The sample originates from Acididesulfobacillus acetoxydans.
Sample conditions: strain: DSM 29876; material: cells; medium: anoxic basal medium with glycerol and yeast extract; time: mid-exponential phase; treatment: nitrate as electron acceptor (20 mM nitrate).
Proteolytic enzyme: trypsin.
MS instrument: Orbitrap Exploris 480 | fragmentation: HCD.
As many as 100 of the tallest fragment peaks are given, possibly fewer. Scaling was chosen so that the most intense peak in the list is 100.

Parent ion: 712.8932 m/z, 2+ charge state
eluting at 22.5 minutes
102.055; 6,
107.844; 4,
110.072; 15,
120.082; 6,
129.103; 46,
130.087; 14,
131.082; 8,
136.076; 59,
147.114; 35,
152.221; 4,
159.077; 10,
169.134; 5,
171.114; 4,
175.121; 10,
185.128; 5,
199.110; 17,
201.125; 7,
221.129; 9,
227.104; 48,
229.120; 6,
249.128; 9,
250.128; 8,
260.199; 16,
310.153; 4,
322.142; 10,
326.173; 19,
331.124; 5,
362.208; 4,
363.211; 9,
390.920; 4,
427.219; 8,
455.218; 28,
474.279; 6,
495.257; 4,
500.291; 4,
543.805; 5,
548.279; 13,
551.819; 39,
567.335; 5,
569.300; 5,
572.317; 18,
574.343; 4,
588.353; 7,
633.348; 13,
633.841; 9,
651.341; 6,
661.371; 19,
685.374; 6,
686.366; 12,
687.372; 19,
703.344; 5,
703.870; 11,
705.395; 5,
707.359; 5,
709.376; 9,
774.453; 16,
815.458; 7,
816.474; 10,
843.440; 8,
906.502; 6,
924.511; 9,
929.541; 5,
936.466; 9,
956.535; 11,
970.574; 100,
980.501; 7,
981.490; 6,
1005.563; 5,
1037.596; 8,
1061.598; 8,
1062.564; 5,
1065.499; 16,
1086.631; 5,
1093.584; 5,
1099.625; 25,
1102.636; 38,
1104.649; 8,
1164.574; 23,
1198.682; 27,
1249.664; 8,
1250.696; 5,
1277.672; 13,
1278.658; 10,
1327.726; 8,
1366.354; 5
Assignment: PEVEPVILTGQSR
Match confidence: 98%
Modifications: none; Precursor mass error: +3.3 ppm; Backbone bonds with an ion: 8 of 12; Protein's organism: Acididesulfobacillus acetoxydans; Precursor neutral mass: 1423.772 Da
Assigned peaks: 175.12 [y(1)], 548.28 [y(5)], 661.37 [y(6)], 774.45 [y(7)], 970.57 [y(9)], 1099.63 [y(10)], 1198.68 [y(11)], 1327.73 [y(12)], 227.10 [b(2)], 326.17 [b(3)], 455.22 [b(4)], 651.34 [b(6)], 199.11 [a(2)], 427.22 [a(4)], 102.06 [Imm-E]